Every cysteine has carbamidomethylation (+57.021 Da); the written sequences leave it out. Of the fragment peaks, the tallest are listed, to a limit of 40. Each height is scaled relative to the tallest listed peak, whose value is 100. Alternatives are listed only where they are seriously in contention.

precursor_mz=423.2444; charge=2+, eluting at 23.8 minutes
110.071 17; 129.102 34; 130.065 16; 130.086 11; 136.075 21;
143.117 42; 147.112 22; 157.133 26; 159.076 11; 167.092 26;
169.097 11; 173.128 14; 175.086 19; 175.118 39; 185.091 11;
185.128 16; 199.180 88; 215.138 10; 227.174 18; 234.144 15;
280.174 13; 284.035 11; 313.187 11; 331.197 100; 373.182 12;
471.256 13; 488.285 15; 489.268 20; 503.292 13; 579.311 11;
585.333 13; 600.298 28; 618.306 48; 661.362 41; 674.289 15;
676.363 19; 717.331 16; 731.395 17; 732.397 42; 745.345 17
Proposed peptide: LLEGTPSK as its M+1 isotope
Confidence: 90%
Could also be: LAGTISGAR, 5%
Another sequence also explains some of the peaks.
PTMs: none | Chemical formula: C37H65N9O13 | Intensity explained: 52%
Fragment matches for the leading candidate: {"y(3)": 331.20, "a(2)": 199.18, "y(6)": 618.31, "y(7) isotope": 732.40, "y(1)-H2O": 129.10, "y(6)-H2O": 600.30, "y(1)": 147.11, "y(5)": 489.27, "b(2)": 227.17, "y(7)": 731.40, "y(2)": 234.14, "y(5)-H2O": 471.26, "internal PS": 185.09, "y(3)-H2O": 313.19, "internal GT": 159.08, "y(1)-NH3": 130.09}

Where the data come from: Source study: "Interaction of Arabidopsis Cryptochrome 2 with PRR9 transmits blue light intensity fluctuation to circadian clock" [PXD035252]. Source species: Arabidopsis thaliana. Sample details: genotype: PRR9:PRR9-GFP transgenic; material: seedlings; treatment: blue light 40 µmol m-2 s-1; time: 5 h blue light from ZT0 (ZT5); medium: MS medium with 3% sucrose; extract: GFP-Trap immunoprecipitation of PRR9-GFP, on-bead trypsin digest. Proteolysis: trypsin. The mass spectrometer used was Orbitrap Fusion Lumos, with HCD as the fragmentation method.